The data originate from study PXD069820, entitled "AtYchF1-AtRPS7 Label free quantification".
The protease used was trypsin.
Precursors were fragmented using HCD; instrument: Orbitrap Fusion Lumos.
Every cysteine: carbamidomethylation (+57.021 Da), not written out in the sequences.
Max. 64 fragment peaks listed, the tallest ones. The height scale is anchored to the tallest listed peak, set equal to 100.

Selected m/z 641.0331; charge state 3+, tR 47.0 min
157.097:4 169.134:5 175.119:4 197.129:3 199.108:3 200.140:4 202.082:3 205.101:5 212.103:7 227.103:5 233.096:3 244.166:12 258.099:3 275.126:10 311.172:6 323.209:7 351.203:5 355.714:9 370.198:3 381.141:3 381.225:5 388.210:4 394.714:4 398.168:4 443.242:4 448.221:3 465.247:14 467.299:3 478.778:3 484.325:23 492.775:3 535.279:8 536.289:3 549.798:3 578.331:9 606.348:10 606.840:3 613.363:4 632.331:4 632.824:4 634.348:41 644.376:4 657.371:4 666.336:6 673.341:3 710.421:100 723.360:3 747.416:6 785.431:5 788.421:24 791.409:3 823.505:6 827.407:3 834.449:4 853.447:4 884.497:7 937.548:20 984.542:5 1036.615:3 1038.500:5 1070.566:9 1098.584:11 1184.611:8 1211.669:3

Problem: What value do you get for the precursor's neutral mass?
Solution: M = (m/z − 1.00728) × 3 = 1920.077 Da.

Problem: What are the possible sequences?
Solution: HHLFVPGPVNIPEPVIR
Confidence: 0.99
Other possibilities: none found

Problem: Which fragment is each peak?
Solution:
| m/z | ion |
|---|---|
| 710.421 | y6 |
| 634.348 | b5 |
| 788.421 | b7 |
| 484.325 | y4 |
| 937.548 | y8 |
| 465.247 | internal PGPVN |
| 1098.584 | b10 |
| 275.126 | b2 |
| 606.348 | a5 |
| 578.331 | internal PGPVNI |
| 355.714 | y6²⁺ |
| 535.279 | b4 |
| 311.172 | internal PVN |
| 823.505 | y7 |
| 169.134 | internal VP-CO |
| 227.103 | internal PE |
| 351.203 | internal VPGP |
| 984.542 | b9 |
| 394.714 | b7²⁺ |
| 443.242 | b8²⁺ |
| 644.376 | y12²⁺ |
| 613.363 | y5 |
| 175.119 | y1 |
| 388.210 | b3 |
| 199.108 | internal PE-CO |
| 549.798 | b10²⁺ |
| 1211.669 | b11 |
| 370.198 | b3-H2O |
| 467.299 | y4-NH3 |
| 197.129 | internal VP |
| 1036.615 | y9 |
| 492.775 | b9²⁺ |

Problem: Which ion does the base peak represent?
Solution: m/z 710.421 is assigned as y6, that is, the last 6 residues (PEPVIR), charge 1+.

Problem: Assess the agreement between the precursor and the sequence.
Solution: m/z calculated: 641.0317. Resulting error: +2.1 ppm.

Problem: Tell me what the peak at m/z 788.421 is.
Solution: The signal at m/z 788.421 corresponds to b7, namely the first 7 residues (HHLFVPG), charge 1+.